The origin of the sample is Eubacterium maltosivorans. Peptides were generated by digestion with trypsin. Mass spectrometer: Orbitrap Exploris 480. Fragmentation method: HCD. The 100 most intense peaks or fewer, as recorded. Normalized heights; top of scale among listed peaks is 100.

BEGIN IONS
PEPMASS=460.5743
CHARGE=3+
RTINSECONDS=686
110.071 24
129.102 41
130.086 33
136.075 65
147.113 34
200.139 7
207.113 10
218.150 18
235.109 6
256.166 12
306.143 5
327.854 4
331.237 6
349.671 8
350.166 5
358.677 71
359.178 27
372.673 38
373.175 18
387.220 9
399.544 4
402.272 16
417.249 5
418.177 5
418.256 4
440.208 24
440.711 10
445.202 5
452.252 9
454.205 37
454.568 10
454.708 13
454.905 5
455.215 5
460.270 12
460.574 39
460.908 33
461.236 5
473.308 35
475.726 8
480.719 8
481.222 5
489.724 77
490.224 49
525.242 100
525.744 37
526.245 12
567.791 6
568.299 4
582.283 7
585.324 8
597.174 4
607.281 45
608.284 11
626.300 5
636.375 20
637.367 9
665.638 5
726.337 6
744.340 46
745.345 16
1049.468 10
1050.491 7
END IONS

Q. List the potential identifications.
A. SFRTDHYAALAK (high, 99%)

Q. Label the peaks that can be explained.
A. y1 at 147.113 | y2 at 218.150 | y3 at 331.237 | y4 at 402.272 | y5 at 473.308 | y6 at 636.375 | y7++ at 387.220 | b2 at 235.109 | b5 at 607.281 | b6 at 744.340 | b6++ at 372.673 | b7++ at 454.205 | b8++ at 489.724 | b9 at 1049.468 | b9++ at 525.242 | y1-H2O at 129.102 | y1-NH3 at 130.086 | y2-H2O at 200.139 | b6-H2O at 726.337 | b7-H2O++ at 445.202 | b8-H2O++ at 480.719 | a2 at 207.113 | parent-H2O+++ at 454.568 | parent+++ at 460.574 | int AAL at 256.166 | int YAA at 306.143 | H immonium at 110.071 | Y immonium at 136.075 | b6++ isotope at 373.175 | b7++ isotope at 454.708 | parent-H2O+++ isotope at 454.905 | parent+++ isotope at 460.908 | b8-H2O++ isotope at 481.222 | b8++ isotope at 490.224 | b9++ isotope at 525.744 | b9++ 2nd isotope at 526.245 | b5 isotope at 608.284 | b6 isotope at 745.345

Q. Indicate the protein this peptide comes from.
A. Lactate utilization protein (CPZ25_015360, A0A4P9CAM1), residues 2 to 13.

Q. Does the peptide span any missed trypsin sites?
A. Missed cleavage count: 1; located after R3.

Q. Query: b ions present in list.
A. b2, b5, b6, b7, b8 and b9.